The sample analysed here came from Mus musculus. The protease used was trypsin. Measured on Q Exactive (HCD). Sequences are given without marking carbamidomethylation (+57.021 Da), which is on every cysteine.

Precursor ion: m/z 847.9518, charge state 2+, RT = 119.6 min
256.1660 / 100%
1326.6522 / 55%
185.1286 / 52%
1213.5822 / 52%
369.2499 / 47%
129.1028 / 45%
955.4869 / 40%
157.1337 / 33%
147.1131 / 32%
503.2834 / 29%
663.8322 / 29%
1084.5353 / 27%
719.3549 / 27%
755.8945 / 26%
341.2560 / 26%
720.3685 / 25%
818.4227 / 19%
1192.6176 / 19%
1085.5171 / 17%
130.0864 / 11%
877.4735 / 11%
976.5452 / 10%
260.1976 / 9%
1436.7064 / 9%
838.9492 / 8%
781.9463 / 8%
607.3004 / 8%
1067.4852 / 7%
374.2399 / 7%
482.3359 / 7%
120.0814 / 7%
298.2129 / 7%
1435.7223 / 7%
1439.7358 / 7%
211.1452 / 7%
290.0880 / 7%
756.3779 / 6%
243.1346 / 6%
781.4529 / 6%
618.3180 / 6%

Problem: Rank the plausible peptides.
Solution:
* ALAILEEHVTDENLK (prob. 99%)

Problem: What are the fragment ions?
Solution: 129.1028 [y1-H2O], 130.0864 [y1-NH3], 147.1131 [y1], 157.1337 [a2], 185.1286 [b2], 243.1346 [int LE], 256.1660 [b3], 260.1976 [y2], 298.2129 [int LAI], 341.2560 [a4], 369.2499 [b4], 374.2399 [y3], 482.3359 [b5], 503.2834 [y4], 607.3004 [y10++], 618.3180 [y5], 663.8322 [y11++], 719.3549 [y6], 720.3685 [y12++], 755.8945 [y13++], 818.4227 [y7], 838.9492 [prec-H2O++], 877.4735 [b8], 955.4869 [y8], 976.5452 [b9], 1067.4852 [y9-NH3], 1084.5353 [y9], 1192.6176 [b11], 1213.5822 [y10], 1326.6522 [y11], 1435.7223 [b13], 1439.7358 [y12]

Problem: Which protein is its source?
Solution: Oxidoreductase-like domain-containing protein 1 (Oxld1, Q9CR10), residues 172 to 186.

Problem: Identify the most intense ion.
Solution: At m/z 256.1660 the ion is b3, which denotes the first 3 residues (ALA), charge 1+.

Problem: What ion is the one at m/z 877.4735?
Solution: At m/z 877.4735: b8, corresponding to the first 8 residues (ALAILEEH), charge 1+.